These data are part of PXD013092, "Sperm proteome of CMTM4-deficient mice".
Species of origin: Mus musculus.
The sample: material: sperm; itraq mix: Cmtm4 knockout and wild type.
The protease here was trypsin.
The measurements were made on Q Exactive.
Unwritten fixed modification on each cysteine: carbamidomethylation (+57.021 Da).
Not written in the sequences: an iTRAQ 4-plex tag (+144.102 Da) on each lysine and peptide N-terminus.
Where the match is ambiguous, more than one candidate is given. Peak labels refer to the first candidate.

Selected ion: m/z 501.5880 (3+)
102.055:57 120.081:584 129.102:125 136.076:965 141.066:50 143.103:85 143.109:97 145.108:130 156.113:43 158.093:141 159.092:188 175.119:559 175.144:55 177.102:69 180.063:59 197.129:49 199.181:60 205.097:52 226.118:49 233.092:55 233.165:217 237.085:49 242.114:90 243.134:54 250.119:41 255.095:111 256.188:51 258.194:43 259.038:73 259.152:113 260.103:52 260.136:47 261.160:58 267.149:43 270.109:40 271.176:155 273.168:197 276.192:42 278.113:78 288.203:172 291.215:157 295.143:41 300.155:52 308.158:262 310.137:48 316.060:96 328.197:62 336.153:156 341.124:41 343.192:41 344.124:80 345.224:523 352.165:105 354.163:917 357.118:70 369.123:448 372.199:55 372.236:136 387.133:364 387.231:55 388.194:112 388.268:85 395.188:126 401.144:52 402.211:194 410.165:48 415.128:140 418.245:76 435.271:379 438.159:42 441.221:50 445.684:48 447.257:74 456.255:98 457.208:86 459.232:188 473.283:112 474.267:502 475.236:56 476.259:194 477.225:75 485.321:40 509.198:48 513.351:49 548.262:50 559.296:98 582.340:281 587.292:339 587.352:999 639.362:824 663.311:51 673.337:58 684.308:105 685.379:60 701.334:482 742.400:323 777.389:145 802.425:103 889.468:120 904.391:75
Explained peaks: [(175.119, "y(1) +R"), (288.203, "y(2) +L"), (435.271, "y(3) +F"), (582.340, "y(4) +F"), (639.362, "y(5) +G"), (802.425, "y(6) +Y"), (273.168, "b(1) +Q"), (402.211, "b(2) +E"), (459.232, "b(3) +G"), (587.292, "b(4) +Q"), (701.334, "b(5) +N"), (158.093, "y(1)-NH3"), (271.176, "y(2)-NH3"), (418.245, "y(3)-NH3"), (441.221, "b(3)-H2O"), (684.308, "b(5)-NH3"), (904.391, "b(7)-NH3"), (559.296, "a(4)"), (673.337, "a(5)"), (352.165, "internal GFF"), (102.055, "immonium E"), (120.081, "immonium F"), (136.076, "immonium Y"), (145.108, "whole tag")]
Possible peptides:
1. QEGQNYGFFLR, high, 99%
PTMs: only the fixed ones
Elemental formula: C66[13C]3H99N18[15N]O19
Precursor mass error: -0.9 ppm
Cleavages seen: 10 of 10
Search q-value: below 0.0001
Protein's organism: Mus musculus